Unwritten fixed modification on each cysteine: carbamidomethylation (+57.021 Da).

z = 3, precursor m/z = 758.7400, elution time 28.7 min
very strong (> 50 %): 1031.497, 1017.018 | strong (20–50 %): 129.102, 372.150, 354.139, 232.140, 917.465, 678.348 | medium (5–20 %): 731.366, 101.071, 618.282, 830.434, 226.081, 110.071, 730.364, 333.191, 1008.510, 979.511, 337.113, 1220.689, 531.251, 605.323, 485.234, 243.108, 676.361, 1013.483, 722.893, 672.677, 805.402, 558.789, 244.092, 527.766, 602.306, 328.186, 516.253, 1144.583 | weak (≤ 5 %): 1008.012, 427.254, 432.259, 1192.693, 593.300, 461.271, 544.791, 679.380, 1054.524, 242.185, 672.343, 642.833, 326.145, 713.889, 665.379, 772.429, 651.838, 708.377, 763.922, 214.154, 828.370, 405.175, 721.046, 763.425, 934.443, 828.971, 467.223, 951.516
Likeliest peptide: LKPQARPVCGLHSVISPSDGR, very likely, 90%
PTMs: only the fixed ones
Formula: C97H164N32O29S
Calculated mass: 2273.2063 Da
Precursor error: -3.6 ppm
Intensity explained: 40%
Cleavages seen: 9 of 20
Order taken from the database: P3-L11, P17-D19, G20-R21
Labelled peaks:
- 101.071: imm Q
- 110.071: imm H
- 232.140: y2
- 242.185: b2
- 527.766: y10²⁺
- 531.251: y5
- 618.282: y6
- 678.348: y19³⁺
- 679.380: b12²⁺
- 713.889: b13-H2O²⁺
- 721.046: y20³⁺
- 722.893: b13²⁺
- 731.366: y7
- 763.425: b14-H2O²⁺
- 763.922: b14-NH3²⁺
- 772.429: b14²⁺
- 828.971: b15²⁺
- 830.434: y8
- 917.465: y9
- 1008.012: y19-H2O²⁺
- 1008.510: y19-NH3²⁺
- 1017.018: y19²⁺
- 1054.524: y10
- 1192.693: a11
- 1220.689: b11
Probable second peptide in the scan: ENQIPEEAGSSGLGK, charge 2, m/z 758.36; its peaks: b2 244.092, b3 372.150, y5 461.271, b4 485.234, y7 605.323, y8 676.361, y9 805.402, y10 934.443, y11 1031.497, y12 1144.583

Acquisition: Sampled organism(s): Homo sapiens. Experimental condition: strain: HEK293; material: cells; extract: total proteome; method: SILAC labelling; fraction: 07. The digestion used trypsin. Peptides were fragmented with HCD.